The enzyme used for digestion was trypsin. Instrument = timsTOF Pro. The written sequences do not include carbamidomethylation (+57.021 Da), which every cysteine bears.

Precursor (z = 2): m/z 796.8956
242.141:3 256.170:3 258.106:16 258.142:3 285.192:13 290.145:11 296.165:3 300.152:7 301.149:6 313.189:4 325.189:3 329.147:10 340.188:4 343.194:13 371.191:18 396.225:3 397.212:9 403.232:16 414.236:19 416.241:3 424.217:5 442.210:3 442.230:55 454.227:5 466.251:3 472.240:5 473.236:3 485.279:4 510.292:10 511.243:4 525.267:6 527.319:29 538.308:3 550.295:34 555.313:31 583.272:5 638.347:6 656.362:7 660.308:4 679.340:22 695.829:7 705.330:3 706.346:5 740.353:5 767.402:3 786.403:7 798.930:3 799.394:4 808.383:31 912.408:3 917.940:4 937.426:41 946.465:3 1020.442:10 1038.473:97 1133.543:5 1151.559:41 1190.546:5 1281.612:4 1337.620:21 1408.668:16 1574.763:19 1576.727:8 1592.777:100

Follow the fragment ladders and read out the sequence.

Given a precursor m/z of 796.8956 and a charge of 2+, the neutral mass equals 1591.777 Da.

y series, read from the C-terminus, starting from water plus a proton (19.018):
y2 290.145: +271.127 = a gap (could be D + R, in either order)
y3 403.232: +113.087 = L/I
y4 550.295: +147.063 = F
y5 679.340: +129.045 = E
y6 808.383: +129.043 = E
y7 937.426: +129.043 = E
y8 1038.473: +101.047 = T
y9 1151.559: +113.086 = L/I
y 1337.620: +186.061 = a gap (could be W, or A + D, or E + G, in either order)
y 1408.668: +71.048 = A
MH+ - last y ion: 184.12 = a gap (could be A + L/I, in either order)

b ladder (N-terminus first), start = proton (1.007):
b 313.189: +312.182 = an unassigned stretch
b 442.230: +129.041 = E
b 555.313: +113.083 = L/I
b 656.362: +101.049 = T
b 1190.546: +534.184 = an unassigned stretch
Going from the last b ion to the whole peptide (MH+ minus water): 384.23 = an unassigned stretch

Joining the ladders at b 313.189 and y 1337.620: 57.02 = G

Sequence with mass gaps: [184.12]AGELTEEEFL[271.127]. Any L could be I.

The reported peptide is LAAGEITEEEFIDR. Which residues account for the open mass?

184.12 Da is LA, whose residues add up to 184.121.
271.127 Da is DR, whose residues add up to 271.128.
Whole peptide: calculated 1591.773 Da, measured 1591.777.

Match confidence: confident
Interpreted peaks:
290.15 y2
403.23 y3
550.30 y4
679.34 y5
808.38 y6
937.43 y7
1038.47 y8
1151.56 y9
1337.62 y11
1408.67 y12
740.35 y13^2
313.19 b4
442.23 b5
555.31 b6
656.36 b7
1190.55 b11
1133.54 y9-H2O
660.31 y11-H2O^2
695.83 y12-H2O^2
424.22 b5-H2O
638.35 b7-H2O
767.40 b8-H2O
285.19 a4
414.24 a5
527.32 a6
1592.78 p
329.15 int(AAGE)
371.19 int(AGEI)